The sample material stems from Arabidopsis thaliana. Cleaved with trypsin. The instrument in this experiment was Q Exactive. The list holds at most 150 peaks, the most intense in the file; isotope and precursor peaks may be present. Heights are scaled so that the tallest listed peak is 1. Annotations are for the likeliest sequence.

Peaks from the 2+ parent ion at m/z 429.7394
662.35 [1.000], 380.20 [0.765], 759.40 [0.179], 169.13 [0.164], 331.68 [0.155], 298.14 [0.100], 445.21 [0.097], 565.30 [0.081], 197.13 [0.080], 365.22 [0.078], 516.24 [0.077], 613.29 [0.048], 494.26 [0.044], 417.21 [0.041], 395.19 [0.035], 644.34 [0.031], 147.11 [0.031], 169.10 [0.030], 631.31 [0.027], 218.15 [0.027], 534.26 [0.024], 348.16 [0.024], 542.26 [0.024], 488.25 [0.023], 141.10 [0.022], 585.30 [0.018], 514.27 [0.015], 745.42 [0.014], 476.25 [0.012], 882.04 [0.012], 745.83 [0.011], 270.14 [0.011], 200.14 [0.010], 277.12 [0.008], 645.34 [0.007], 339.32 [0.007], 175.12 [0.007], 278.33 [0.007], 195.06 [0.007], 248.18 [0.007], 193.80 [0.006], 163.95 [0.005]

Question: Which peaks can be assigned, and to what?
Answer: 147.11 y(1) +K | 218.15 y(2) +A | 565.30 y(5) +AEF | 662.35 y(6) +P | 331.68 y(6)++ | 759.40 y(7) +P | 380.20 y(7)++ | 197.13 b(2) +VP | 365.22 b(4) +PA | 494.26 b(5) +E | 200.14 y(2)-H2O | 644.34 y(6)-H2O | 476.25 b(5)-H2O | 169.13 a(2) | 141.10 int. PA-CO | 169.10 int. PA | 277.12 int. EF | 298.14 int. PAE | 348.16 int. AEF | 395.19 int. PPAE | 445.21 int. PAEF | 516.24 int. PAEFA | 542.26 int. PPAEF | 613.29 int. PPAEFA | 645.34 y(6)-H2O M+1

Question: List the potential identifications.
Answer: VPPAEFAK, 99%

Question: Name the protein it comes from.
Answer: Peptidyl-prolyl cis-trans isomerase (At1g26550, A0A178WE75), residues 74 to 81.

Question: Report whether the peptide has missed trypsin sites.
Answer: Missed sites: 0.